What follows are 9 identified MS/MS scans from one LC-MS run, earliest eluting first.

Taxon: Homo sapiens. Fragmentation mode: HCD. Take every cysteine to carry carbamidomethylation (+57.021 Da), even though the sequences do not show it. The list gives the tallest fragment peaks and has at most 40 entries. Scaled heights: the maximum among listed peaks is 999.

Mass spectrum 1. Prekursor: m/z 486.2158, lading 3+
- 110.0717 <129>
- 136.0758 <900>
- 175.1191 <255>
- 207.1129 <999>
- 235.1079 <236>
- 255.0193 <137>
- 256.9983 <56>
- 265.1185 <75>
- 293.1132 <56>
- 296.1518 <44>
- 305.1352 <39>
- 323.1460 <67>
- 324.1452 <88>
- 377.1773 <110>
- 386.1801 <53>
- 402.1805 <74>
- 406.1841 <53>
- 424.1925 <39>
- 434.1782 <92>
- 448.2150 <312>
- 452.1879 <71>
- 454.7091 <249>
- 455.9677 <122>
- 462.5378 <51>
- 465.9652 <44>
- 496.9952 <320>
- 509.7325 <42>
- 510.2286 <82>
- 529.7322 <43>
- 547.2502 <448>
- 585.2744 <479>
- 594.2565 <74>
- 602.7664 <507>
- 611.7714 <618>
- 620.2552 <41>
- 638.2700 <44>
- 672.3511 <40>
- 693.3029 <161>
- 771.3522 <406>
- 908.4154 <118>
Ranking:
1. AYEGQHWHASDR - near certain, 99%
Bonds covered: 9 of 11
Fragment ions: y1+ 175.1191, y3+ 377.1773, y4+ 448.2150, y5+ 585.2744, y6+ 771.3522, y6++ 386.1801, y7+ 908.4154, y7++ 454.7091, y9++ 547.2502, y10++ 611.7714, y11++ 693.3029, y11+++ 462.5378, b2+ 235.1079, y8-H2O++ 509.7325, y8-NH3++ 510.2286, y10-H2O++ 602.7664, a2+ 207.1129, int(YE-CO) 265.1185, int(YE) 293.1132, int(HW-CO) 296.1518, int(GQH) 323.1460, int(HW) 324.1452, int(EGQH) 452.1879, imm(H) 110.0717, imm(Y) 136.0758

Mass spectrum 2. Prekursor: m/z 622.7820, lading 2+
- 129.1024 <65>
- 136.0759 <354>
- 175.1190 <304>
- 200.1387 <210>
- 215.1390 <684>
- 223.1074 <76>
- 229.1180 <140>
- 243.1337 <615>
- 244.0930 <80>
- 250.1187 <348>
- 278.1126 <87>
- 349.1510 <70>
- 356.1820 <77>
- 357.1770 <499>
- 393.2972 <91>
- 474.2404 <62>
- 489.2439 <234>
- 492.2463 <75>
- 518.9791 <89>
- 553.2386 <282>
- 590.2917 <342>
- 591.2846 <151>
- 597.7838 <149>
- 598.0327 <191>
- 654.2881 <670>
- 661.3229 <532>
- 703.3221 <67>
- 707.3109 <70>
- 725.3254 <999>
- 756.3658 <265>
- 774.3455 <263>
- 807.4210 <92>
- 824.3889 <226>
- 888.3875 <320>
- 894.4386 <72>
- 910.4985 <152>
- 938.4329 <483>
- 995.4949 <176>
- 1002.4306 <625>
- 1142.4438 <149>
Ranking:
1. LENYATSM(ox)GSR - near certain, 99%
Bonds covered: 6 of 10
Fragment ions: y1+ 175.1190, y5+ 553.2386, y6+ 654.2881, y7+ 725.3254, y8+ 888.3875, y9+ 1002.4306, b2+ 243.1337, b3+ 357.1770, y5-CH4SO+ 489.2439, y6-CH4SO+ 590.2917, y7-CH4SO+ 661.3229, y7-H2O+ 707.3109, y8-CH4SO+ 824.3889, y9-CH4SO+ 938.4329, a2+ 215.1390, int(EN) 244.0930, int(NY-CO) 250.1187, int(NY) 278.1126, int(NYA) 349.1510, imm(Y) 136.0759

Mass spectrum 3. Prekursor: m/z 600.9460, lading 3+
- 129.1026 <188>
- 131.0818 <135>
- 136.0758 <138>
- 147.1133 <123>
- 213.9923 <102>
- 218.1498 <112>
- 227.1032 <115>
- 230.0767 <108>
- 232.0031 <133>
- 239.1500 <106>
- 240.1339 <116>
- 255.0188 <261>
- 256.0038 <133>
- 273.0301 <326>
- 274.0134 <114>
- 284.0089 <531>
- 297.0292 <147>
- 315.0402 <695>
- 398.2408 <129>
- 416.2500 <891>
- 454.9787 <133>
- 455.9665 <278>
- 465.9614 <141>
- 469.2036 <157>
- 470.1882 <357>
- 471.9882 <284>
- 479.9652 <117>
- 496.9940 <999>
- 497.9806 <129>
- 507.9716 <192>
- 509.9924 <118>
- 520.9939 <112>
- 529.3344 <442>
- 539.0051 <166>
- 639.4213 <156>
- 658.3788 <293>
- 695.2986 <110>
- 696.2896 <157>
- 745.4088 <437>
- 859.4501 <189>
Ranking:
1. QKDDPENDNSELPTAK - very likely, 90%
Bonds covered: 7 of 15
Fragment ions: y1+ 147.1133, y2+ 218.1498, y4+ 416.2500, y5+ 529.3344, y6+ 658.3788, y7+ 745.4088, y8+ 859.4501, y1-H2O+ 129.1026, y4-H2O+ 398.2408, b2-H2O+ 239.1500, b2-NH3+ 240.1339, b4-H2O+ 469.2036, b4-NH3+ 470.1882, b6-H2O+ 695.2986, b6-NH3+ 696.2896

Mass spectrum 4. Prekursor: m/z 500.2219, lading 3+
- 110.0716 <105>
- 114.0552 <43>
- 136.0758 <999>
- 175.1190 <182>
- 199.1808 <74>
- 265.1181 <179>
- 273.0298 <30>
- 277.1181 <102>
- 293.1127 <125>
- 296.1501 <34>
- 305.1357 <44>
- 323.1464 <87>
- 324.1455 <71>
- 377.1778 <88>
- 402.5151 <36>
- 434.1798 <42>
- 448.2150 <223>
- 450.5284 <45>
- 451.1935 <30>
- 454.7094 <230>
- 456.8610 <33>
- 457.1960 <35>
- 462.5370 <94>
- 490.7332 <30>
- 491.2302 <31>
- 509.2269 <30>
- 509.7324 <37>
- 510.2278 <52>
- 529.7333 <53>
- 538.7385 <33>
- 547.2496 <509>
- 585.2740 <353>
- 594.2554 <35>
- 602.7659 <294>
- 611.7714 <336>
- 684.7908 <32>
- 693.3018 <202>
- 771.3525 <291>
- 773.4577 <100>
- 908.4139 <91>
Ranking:
1. (ac)-AYEGQHWHASDR - near certain, 99%
Bonds covered: 9 of 11
Fragment ions: y1+ 175.1190, y3+ 377.1778, y4+ 448.2150, y5+ 585.2740, y6+ 771.3525, y7+ 908.4139, y7++ 454.7094, y9++ 547.2496, y10++ 611.7714, y11++ 693.3018, y11+++ 462.5370, b1+ 114.0552, b2+ 277.1181, y8-H2O++ 509.7324, y8-NH3++ 510.2278, y9-NH3++ 538.7385, y10-H2O++ 602.7659, y11-NH3++ 684.7908, int(YE-CO) 265.1181, int(YE) 293.1127, int(HW-CO) 296.1501, int(GQH) 323.1464, int(HW) 324.1455, int(GQHW) 509.2269, imm(H) 110.0716, imm(Y) 136.0758

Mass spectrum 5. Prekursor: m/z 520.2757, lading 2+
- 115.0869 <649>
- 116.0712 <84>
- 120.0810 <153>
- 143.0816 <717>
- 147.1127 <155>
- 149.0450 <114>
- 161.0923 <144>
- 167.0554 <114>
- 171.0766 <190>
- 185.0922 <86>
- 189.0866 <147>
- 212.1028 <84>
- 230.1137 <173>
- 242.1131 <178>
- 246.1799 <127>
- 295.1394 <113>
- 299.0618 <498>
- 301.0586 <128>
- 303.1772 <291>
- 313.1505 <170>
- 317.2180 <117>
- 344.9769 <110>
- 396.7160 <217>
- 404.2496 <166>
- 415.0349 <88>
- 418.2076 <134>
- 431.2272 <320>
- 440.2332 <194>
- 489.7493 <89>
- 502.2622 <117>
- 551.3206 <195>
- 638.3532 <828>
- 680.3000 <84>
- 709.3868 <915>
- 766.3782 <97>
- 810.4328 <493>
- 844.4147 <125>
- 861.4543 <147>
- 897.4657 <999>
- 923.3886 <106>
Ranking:
1. AASTASFSAVK - near certain, 99%
Bonds covered: 9 of 10
Fragment ions: y1+ 147.1127, y2+ 246.1799, y3+ 317.2180, y4+ 404.2496, y5+ 551.3206, y6+ 638.3532, y7+ 709.3868, y8+ 810.4328, y9+ 897.4657, b2+ 143.0816, b3+ 230.1137, y8-H2O++ 396.7160, y9-H2O++ 440.2332, b3-H2O+ 212.1028, b4-H2O+ 313.1505, a2+ 115.0869, int(ST-CO) 161.0923, int(ST-H2O) 171.0766, int(ST) 189.0866, imm(F) 120.0810

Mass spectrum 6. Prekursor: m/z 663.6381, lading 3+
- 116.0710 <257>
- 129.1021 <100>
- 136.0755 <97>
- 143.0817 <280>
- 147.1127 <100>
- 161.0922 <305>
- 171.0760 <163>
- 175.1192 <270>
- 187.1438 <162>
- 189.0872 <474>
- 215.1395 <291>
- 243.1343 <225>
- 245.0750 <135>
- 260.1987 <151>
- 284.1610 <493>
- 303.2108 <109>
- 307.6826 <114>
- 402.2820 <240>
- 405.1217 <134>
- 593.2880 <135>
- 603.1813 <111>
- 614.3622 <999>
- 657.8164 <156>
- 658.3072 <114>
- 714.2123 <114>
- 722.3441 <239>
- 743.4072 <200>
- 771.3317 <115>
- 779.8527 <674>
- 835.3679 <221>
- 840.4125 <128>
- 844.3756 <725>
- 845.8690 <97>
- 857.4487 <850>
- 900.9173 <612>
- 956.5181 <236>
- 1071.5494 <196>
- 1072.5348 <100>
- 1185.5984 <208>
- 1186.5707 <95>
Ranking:
1. STLEDEENDVNEPDVKR - near certain, 99%
Bonds covered: 14 of 16
Fragment ions: y1+ 175.1192, y2+ 303.2108, y3+ 402.2820, y5+ 614.3622, y5++ 307.6826, y6+ 743.4072, y7+ 857.4487, y8+ 956.5181, y9+ 1071.5494, y10+ 1185.5984, y11++ 657.8164, y12++ 722.3441, y13++ 779.8527, y14++ 844.3756, y15++ 900.9173, b2+ 189.0872, y7-NH3+ 840.4125, y13-NH3++ 771.3317, y14-H2O++ 835.3679, b2-H2O+ 171.0760, b3-H2O+ 284.1610, a2+ 161.0922, int(TL-CO) 187.1438, int(TL) 215.1395, int(LE) 243.1343, int(ED) 245.0750

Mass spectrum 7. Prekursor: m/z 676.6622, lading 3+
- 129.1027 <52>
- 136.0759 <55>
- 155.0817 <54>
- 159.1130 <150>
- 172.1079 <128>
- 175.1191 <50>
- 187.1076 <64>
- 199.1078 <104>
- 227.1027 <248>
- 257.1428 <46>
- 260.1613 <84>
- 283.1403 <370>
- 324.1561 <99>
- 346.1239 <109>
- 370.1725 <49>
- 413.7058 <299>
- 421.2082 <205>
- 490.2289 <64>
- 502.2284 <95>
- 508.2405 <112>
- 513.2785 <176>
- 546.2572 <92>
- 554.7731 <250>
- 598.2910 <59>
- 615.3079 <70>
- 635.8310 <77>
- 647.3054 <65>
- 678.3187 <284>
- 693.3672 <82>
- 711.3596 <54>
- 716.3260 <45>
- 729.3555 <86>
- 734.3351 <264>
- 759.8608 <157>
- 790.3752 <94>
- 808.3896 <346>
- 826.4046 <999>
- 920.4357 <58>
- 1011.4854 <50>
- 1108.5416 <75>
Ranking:
1. SVPEPPPESPGQPNLRPDD - near certain, 99%
Bonds covered: 11 of 18
Fragment ions: y3+ 346.1239, y4+ 502.2284, y5+ 615.3079, y6+ 729.3555, y7+ 826.4046, y7++ 413.7058, y9+ 1011.4854, y10+ 1108.5416, y10++ 554.7731, y11++ 598.2910, y14++ 759.8608, y15++ 808.3896, b2+ 187.1076, b9+ 920.4357, y10-NH3++ 546.2572, a2+ 159.1130, int(PG) 155.0817, int(PE-CO) 199.1078, int(PE) 227.1027, int(PGQ) 283.1403, int(PEP) 324.1561, int(SPGQ) 370.1725, int(PEPP) 421.2082, int(PPPES) 508.2405, int(PEPPPE) 647.3054, int(PNLRPD) 693.3672

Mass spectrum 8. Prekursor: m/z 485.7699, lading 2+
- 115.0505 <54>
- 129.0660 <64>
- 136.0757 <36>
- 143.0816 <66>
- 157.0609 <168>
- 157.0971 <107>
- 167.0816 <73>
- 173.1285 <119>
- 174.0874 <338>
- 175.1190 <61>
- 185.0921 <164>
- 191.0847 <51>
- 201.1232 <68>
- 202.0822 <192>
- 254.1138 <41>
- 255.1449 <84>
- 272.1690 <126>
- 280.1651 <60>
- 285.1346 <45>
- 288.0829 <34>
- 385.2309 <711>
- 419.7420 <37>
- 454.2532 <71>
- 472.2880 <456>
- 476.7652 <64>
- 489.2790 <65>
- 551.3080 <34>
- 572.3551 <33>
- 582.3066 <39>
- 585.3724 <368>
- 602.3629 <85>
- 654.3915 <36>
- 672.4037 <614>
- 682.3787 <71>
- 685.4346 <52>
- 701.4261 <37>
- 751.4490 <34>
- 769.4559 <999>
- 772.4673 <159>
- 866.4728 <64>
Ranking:
1. NSPSLSLPR - near certain, 99%
Bonds covered: 6 of 8
Fragment ions: y1+ 175.1190, y2+ 272.1690, y4+ 472.2880, y5+ 585.3724, y6+ 672.4037, y7+ 769.4559, y7++ 385.2309, b2+ 202.0822, y2-NH3+ 255.1449, y6-H2O+ 654.3915, y7-H2O+ 751.4490, y8-H2O++ 419.7420, a2+ 174.0874, parent-H2O++ 476.7652, int(SP-CO) 157.0971, int(SP-H2O) 167.0816, int(SL-CO) 173.1285, int(SP) 185.0921, int(SL) 201.1232

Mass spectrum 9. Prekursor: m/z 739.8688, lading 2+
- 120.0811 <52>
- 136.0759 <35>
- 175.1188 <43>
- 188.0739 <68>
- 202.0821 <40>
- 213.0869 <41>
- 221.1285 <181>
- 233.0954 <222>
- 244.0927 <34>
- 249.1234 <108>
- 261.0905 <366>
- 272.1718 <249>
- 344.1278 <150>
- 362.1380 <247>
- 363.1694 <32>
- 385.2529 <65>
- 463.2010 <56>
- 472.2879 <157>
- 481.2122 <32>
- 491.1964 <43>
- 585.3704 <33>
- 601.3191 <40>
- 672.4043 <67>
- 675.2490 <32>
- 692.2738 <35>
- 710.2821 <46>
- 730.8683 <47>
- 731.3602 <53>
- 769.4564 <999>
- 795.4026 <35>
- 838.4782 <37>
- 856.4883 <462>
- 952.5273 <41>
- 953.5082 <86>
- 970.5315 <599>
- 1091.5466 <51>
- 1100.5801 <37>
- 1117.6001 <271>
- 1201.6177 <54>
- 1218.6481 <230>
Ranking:
1. METFNSPSLSLPR - near certain, 99%
Bonds covered: 11 of 12
Fragment ions: y1+ 175.1188, y2+ 272.1718, y3+ 385.2529, y4+ 472.2879, y5+ 585.3704, y6+ 672.4043, y7+ 769.4564, y8+ 856.4883, y9+ 970.5315, y10+ 1117.6001, y11+ 1218.6481, b2+ 261.0905, b3+ 362.1380, b6+ 710.2821, y8-H2O+ 838.4782, y9-H2O+ 952.5273, y9-NH3+ 953.5082, y10-NH3+ 1100.5801, y11-NH3+ 1201.6177, y11-NH3++ 601.3191, b3-H2O+ 344.1278, b4-H2O+ 491.1964, b6-H2O+ 692.2738, a2+ 233.0954, parent-H2O++ 730.8683, parent-NH3++ 731.3602, int(NS) 202.0821, int(TF-CO) 221.1285, int(TF) 249.1234, int(TFN) 363.1694, imm(F) 120.0811